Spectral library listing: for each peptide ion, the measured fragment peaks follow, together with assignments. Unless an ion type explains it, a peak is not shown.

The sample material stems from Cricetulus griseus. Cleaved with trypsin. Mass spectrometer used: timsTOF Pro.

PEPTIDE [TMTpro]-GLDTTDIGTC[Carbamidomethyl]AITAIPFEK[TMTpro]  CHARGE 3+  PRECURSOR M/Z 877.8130
[120.082:501] [F immonium]
[580.363:69] [y2]
[647.380:75] [y9(2+)]
[727.428:52] [y3]
[792.430:56] [b5]
[824.482:999] [y4]
[907.459:180] [b6]
[1008.605:48] [y6]
[1077.588:269] [b8]
[1320.631:356] [b10-H2O]
[1522.772:139] [b12]
[1623.815:176] [b13]
Confidence: 99%

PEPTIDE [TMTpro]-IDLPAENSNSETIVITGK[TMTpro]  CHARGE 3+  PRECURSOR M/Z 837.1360
[298.137:47] [int(PAE)]
[418.295:113] [b1]
[451.319:201] [y1]
[508.341:646] [y2]
[533.325:207] [b2]
[609.387:999] [y3]
[618.418:80] [a3]
[646.408:909] [b3]
[722.470:881] [y4]
[743.459:62] [b4]
[814.498:358] [b5]
[821.542:698] [y5]
[934.617:126] [y6]
[943.544:464] [b6]
[1035.673:61] [y7]
[1057.586:284] [b7]
[1144.613:400] [b8]
[1241.636:127] [b9-NH3]
[1457.717:119] [b11-NH3]
[1557.784:272] [b12-H2O]
[1575.779:90] [b12]
Confidence: 99%